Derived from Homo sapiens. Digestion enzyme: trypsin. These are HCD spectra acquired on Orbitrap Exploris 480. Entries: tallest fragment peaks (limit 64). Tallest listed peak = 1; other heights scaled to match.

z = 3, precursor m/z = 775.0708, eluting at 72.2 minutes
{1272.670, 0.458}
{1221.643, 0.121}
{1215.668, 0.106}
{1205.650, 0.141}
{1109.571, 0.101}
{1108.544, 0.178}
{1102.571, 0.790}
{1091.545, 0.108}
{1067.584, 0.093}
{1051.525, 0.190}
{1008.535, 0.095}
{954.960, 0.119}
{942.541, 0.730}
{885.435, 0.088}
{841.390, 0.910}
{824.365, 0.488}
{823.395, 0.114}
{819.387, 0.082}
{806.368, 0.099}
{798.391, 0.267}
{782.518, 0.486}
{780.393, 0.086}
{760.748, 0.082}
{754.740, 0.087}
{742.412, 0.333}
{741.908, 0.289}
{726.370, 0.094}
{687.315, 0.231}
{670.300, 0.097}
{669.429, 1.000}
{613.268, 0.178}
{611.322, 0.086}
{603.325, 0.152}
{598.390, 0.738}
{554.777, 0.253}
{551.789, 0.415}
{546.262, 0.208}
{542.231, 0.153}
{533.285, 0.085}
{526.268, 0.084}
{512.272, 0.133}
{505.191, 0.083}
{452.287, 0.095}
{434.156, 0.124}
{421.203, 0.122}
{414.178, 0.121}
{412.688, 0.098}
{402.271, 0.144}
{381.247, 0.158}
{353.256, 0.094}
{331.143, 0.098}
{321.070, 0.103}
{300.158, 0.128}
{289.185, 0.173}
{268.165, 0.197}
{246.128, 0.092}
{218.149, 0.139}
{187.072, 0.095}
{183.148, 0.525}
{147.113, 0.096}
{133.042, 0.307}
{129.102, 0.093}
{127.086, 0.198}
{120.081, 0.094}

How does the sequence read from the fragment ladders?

For the precursor at m/z 775.0708 in charge state 3+, the neutral mass is 2322.191 Da.

With water plus a proton (19.018) as the starting point, the y ladder from the C-terminus reads:
y1 147.113: +128.095 = K
y2 218.149: +71.036 = A
y3 289.185: +71.036 = A
y4 402.271: +113.086 = L/I
y6 598.390: +196.119 = a gap (could be P + V, in either order)
y7 669.429: +71.039 = A
y8 782.518: +113.089 = L/I
y9 942.541: +160.023 = C(+57.02)
y10 1102.571: +160.030 = C(+57.02)
y11 1215.668: +113.097 = L/I
y12 1272.670: +57.002 = G
End of the y ladder to MH+: 1050.53 = a gap, left open

From a start of one proton (1.007), the b ions read from the N-terminal end:
b? 414.178: +413.171 = a gap, left open
b? 542.231: +128.053 = Q
b? 613.268: +71.037 = A
b? 670.300: +57.032 = G
b? 841.390: +171.090 = K(+43.01)
b? 1051.525: +210.135 = a gap (could be L/I + P, in either order)
b? 1108.544: +57.019 = G
b? 1221.643: +113.099 = L/I

Sequence with mass gaps: [413.171 Da]QAGK[Carbamyl][210.135 Da]GLC[Carbamidomethyl]C[Carbamidomethyl]LA[196.119 Da]LAAK. Read L as L or I.

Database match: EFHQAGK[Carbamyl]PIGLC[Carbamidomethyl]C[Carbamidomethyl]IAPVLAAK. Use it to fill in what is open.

413.171 Da is EFH, whose residues add up to 413.170.
210.135 Da is PI, whose residues add up to 210.137.
196.119 Da is PV, whose residues add up to 196.121.
Calculated mass 2322.198 Da; observed 2322.191 Da.

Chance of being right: 90%
What each peak is: [(147.113, "y1 +K"), (218.149, "y2 +A"), (289.185, "y3 +A"), (402.271, "y4 +L"), (598.390, "y6 +PV"), (669.429, "y7 +A"), (782.518, "y8 +I"), (942.541, "y9 +C[Carbamidomethyl]"), (1102.571, "y10 +C[Carbamidomethyl]"), (551.789, "y10²⁺"), (1215.668, "y11 +L"), (1272.670, "y12 +G"), (741.908, "y14²⁺ +PI"), (414.178, "b3 +EFH"), (542.231, "b4 +Q"), (613.268, "b5 +A"), (670.300, "b6 +G"), (841.390, "b7 +K[Carbamyl]"), (421.203, "b7²⁺"), (1051.525, "b9 +PI"), (526.268, "b9²⁺"), (1108.544, "b10 +G"), (554.777, "b10²⁺"), (1221.643, "b11 +L"), (611.322, "b11²⁺"), (129.102, "y1-H2O"), (823.395, "b7-H2O"), (824.365, "b7-NH3"), (412.688, "b7-NH3²⁺"), (1091.545, "b10-NH3"), (546.262, "b10-NH3²⁺"), (819.387, "b14-NH3²⁺"), (268.165, "internal PIG"), (321.070, "internal C[Carbamidomethyl]C[Carbamidomethyl]"), (331.143, "internal GLC[Carbamidomethyl]"), (381.247, "internal PIGL"), (452.287, "internal PVLAA"), (505.191, "internal C[Carbamidomethyl]C[Carbamidomethyl]IA"), (120.081, "immonium F"), (133.042, "immonium C(cam)"), (742.412, "y14²⁺ M+1")]